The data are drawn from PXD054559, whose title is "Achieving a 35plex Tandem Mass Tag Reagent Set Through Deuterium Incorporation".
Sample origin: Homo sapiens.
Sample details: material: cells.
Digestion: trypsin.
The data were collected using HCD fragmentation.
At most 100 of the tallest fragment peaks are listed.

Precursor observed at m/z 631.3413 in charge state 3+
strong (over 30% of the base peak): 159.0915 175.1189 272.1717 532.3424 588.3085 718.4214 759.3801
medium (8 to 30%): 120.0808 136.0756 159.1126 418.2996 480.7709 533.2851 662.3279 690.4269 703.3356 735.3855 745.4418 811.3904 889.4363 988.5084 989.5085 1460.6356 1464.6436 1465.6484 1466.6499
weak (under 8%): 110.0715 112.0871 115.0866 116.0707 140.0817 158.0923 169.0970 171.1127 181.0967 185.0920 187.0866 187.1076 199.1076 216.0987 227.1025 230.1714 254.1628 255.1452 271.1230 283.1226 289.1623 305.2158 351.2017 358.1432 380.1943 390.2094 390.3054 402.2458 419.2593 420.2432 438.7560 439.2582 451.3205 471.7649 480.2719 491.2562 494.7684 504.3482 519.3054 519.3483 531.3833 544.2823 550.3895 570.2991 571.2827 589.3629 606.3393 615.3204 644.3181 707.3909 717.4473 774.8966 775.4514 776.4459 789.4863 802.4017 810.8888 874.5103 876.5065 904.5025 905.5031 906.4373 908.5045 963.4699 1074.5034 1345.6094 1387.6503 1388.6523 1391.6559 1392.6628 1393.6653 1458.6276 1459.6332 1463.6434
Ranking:
1. (+304.21)-LNWWVSVDPTSQR: 99%
Mods: a TMTpro tag on the N-terminus; Chemical formula: C80[13C]7H131N21[15N]2O24; Matched intensity: 50%; Backbone bonds with an ion: 11 of 12; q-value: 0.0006; Measured neutral mass: 1891.002 Da; Order not shown by the fragments: S11-Q12
Annotation: 159.0915 immonium W; 588.3085 y5; 718.4214 b3; 175.1189 y1; 532.3424 b2; 418.2996 b1; 889.4363 y8; 690.4269 a3; 159.1126 int VS-CO; 703.3356 y6; 989.5085 y9 13C; 988.5084 y9; 158.0923 y1-NH3; 571.2827 y5-NH3; 305.2158 whole tag; 199.1076 int PT; 876.5065 a4; 904.5025 b4; 390.3054 a1; 187.1076 int VS; 112.0871 immonium R-NH3; 570.2991 y5-H2O; 169.0970 int VS-H2O; 491.2562 y4; 802.4017 y7; 171.1127 int PT-CO; 216.0987 int SQ; 504.3482 a2; 390.2094 y3; 181.0967 int PT-H2O